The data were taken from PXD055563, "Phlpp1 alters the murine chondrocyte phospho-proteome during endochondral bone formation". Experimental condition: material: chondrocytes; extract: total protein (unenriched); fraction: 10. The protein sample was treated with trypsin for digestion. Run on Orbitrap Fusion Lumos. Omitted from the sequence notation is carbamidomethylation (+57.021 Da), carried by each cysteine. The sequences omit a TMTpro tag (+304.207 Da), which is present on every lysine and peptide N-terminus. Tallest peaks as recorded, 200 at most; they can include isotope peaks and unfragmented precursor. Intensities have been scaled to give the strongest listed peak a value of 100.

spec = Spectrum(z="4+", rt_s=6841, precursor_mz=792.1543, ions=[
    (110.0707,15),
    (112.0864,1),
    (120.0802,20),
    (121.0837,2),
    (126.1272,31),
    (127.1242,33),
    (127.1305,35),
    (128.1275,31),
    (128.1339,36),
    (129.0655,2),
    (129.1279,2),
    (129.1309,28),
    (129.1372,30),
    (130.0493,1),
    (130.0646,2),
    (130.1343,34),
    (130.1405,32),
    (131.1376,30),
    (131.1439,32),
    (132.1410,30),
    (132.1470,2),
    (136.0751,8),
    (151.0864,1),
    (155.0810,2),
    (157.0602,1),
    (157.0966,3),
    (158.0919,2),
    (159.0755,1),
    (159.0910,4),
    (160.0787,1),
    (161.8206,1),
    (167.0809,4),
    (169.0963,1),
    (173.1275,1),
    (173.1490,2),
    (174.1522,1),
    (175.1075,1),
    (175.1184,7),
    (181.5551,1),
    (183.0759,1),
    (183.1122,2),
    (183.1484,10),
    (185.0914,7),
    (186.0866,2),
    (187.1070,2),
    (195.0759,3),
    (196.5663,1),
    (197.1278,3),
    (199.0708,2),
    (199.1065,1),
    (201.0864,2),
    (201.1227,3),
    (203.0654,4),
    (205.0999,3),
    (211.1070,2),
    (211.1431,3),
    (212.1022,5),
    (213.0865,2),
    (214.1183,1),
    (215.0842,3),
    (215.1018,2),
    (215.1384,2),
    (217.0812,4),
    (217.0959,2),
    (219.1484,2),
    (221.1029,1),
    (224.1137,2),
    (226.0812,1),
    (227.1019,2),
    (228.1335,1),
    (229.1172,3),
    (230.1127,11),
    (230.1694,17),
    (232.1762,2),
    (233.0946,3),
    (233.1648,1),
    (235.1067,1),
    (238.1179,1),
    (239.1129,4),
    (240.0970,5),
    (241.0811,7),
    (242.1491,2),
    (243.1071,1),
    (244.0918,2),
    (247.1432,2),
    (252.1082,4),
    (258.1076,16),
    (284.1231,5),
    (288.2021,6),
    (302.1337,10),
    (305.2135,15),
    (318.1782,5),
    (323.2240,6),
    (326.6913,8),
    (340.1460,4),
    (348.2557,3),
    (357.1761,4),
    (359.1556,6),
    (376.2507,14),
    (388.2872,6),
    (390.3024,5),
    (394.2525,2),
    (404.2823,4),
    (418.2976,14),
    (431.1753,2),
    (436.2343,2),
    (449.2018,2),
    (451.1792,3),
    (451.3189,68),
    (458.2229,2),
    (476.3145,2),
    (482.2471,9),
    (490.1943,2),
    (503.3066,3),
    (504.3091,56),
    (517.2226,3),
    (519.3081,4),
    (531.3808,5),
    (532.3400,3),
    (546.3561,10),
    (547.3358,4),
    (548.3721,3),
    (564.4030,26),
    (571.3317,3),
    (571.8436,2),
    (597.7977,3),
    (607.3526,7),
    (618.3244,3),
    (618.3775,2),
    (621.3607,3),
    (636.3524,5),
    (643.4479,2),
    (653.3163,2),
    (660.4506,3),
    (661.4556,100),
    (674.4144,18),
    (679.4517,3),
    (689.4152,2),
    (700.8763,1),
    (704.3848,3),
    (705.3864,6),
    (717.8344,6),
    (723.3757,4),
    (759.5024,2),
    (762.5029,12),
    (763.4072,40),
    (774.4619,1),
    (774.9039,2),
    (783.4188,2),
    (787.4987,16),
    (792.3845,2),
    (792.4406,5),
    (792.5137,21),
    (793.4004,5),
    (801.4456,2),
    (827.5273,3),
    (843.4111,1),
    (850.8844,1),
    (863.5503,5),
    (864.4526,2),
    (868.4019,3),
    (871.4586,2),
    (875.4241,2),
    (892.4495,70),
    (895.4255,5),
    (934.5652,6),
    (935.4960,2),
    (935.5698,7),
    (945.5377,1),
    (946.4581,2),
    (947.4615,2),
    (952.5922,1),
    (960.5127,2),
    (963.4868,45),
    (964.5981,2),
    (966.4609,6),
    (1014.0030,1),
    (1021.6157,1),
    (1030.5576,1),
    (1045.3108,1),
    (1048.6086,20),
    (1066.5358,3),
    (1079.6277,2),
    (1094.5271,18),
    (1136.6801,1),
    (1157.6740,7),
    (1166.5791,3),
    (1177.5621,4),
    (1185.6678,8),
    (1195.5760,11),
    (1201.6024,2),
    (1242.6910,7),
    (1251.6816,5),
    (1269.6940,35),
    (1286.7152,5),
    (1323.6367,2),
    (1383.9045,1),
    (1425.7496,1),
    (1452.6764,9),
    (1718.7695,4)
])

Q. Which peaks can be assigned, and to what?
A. 451.32 y1 +K; 564.40 y2 +I; 661.46 y3 +P; 762.50 y4 +T; 863.55 y5 +T; 964.60 y6 +T; 1079.63 y7 +D; 376.25 b1 +A; 504.31 b2 +Q; 763.41 b4 +MQ; 892.45 b5 +E; 963.49 b6 +A; 1094.53 b7 +M; 1195.58 b8 +T; 1323.64 b9 +Q; 1452.68 b10 +E; 643.45 y3-H2O; 618.32 b3-NH3; 875.42 b5-NH3; 946.46 b6-NH3; 1177.56 b8-H2O; 348.26 a1; 476.31 a2; 607.35 a3; 864.45 a5; 935.50 a6; 1066.54 a7; 169.10 internal-VS-H2O; 183.08 internal-EA-H2O; 183.15 internal-PI-CO; 187.11 internal-VS; 199.07 internal-DT-H2O; 199.11 internal-TP; 201.09 internal-EA; 201.12 internal-EV-CO; 203.07 internal-SD; 205.10 internal-MT-CO; 211.11 internal-EV-H2O; 211.14 internal-PI; 212.10 internal-TQ-H2O; 215.08 internal-MT-H2O; 215.10 internal-DV; 217.08 internal-DT; 217.10 internal-FS-H2O; 219.15 internal-VF-CO; 229.12 internal-EV; 230.11 internal-TQ; 233.09 internal-MT; 235.11 internal-FS; 240.10 internal-QE-H2O; 247.14 internal-VF; 258.11 internal-QE; 284.12 internal-VSD-H2O; 302.13 internal-VSD; 357.18 internal-QEV; 359.16 internal-TQE; 431.18 internal-EVSD; 449.20 internal-SDVF; 451.18 internal-FSDT; 458.22 internal-TQEV; 490.19 internal-MTQE; 120.08 immonium F; 305.21 intact tag; 126.13 tag reporter; 127.12 tag reporter; 127.13 tag reporter; 128.13 tag reporter; 128.13 tag reporter; 129.13 tag reporter; 129.13 tag reporter; 129.14 tag reporter; 130.13 tag reporter; 130.14 tag reporter; 131.14 tag reporter; 131.14 tag reporter; 132.14 tag reporter; 132.15 tag reporter; 121.08 immonium F 13C; 947.46 b6-NH3 13C

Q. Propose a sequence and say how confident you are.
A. AQMQEAMTQEVSDVFSDTTTPIK (99%)

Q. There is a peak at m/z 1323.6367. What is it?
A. You are looking at b9 at m/z 1323.6367, which corresponds to the first 9 residues (AQMQEAMTQ), charge 1+.